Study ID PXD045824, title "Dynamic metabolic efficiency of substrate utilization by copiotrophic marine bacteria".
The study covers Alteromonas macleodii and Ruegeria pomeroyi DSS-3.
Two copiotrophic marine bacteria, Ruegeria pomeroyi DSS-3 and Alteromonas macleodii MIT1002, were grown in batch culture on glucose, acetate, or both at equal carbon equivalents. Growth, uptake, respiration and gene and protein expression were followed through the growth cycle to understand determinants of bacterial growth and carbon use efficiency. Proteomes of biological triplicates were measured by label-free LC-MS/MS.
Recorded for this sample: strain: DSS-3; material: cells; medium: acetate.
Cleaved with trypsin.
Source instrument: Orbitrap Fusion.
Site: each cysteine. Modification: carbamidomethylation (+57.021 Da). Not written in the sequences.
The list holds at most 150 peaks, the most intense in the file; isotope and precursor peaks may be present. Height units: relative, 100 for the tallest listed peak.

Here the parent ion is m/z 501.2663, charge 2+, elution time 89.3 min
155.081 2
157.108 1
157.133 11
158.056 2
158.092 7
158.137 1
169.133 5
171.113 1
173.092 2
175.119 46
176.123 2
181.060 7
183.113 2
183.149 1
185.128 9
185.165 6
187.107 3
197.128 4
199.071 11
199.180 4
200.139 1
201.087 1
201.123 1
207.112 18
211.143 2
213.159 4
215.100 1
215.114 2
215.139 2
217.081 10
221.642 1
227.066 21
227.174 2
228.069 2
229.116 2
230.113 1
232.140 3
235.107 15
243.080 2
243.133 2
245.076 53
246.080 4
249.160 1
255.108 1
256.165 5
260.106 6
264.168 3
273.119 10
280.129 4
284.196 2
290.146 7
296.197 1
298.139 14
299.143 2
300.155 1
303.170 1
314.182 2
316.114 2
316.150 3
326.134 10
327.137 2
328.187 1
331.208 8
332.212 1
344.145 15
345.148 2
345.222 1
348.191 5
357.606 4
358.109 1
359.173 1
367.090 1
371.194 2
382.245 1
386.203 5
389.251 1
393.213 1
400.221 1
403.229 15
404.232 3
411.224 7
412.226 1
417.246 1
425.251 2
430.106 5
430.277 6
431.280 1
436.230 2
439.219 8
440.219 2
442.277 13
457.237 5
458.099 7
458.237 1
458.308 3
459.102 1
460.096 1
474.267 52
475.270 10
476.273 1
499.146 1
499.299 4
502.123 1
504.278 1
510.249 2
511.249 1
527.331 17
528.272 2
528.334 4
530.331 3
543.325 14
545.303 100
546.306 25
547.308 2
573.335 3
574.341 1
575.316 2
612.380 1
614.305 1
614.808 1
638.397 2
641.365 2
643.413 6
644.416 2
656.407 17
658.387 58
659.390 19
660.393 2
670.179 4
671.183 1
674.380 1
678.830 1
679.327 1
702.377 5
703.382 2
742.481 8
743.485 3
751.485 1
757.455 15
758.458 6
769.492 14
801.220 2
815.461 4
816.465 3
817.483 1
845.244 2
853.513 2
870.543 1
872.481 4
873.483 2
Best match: EDVLAALDR (prob. 0.99)
Modifications: none
Molecular formula: C42H72N12O16
Monoisotopic mass: 1000.5189 Da
Precursor mass error: -0.9 ppm
Explained intensity: 62%
Bond coverage: 8 of 8
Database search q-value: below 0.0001
From protein: PAN domain protein (SPO0133, Q5LWT4)
Precursor neutral mass: 1000.518 Da
Order taken from the database: none
Identified fragments:
mz,ion
545.303,y5
658.387,y6
245.076,b2
474.267,y4
175.119,y1
546.306,y5 M+1
227.066,b2-H2O
659.390,y6 M+1
757.455,y7
344.145,b3
403.229,y3
157.133,LA-CO internal
475.270,y4 M+1
326.134,b3-H2O
217.081,a2
273.119,y2-NH3
185.128,LA internal
439.219,b4-H2O
290.146,y2
158.092,y1-NH3
185.165,VL-CO internal
758.458,y7 M+1
386.203,y3-NH3
256.165,LAA internal
246.080,b2 M+1
872.481,y8
213.159,VL internal
187.107,DV-CO internal
404.232,y3 M+1
316.150,a3
345.148,b3 M+1
547.308,y5 M+2
176.123,y1 M+1
228.069,b2-H2O M+1
440.219,b4-H2O M+1
873.483,y8 M+1
371.194,AALD internal
641.365,y6-NH3
327.137,b3-H2O M+1
660.393,y6 M+2
284.196,VLA internal
229.116,LD internal
300.155,ALD internal
328.187,DVL internal
157.108,y1-H2O
201.123,LD-CO internal
158.137,LA-CO internal M+1
476.273,y4 M+2
215.100,DV internal
Probable second peptide in the scan: MQVILLER [z=2] - b2 260.106, b3 359.173, y3 417.246, y4 530.331, y5 643.413, y6 742.481, y7 870.543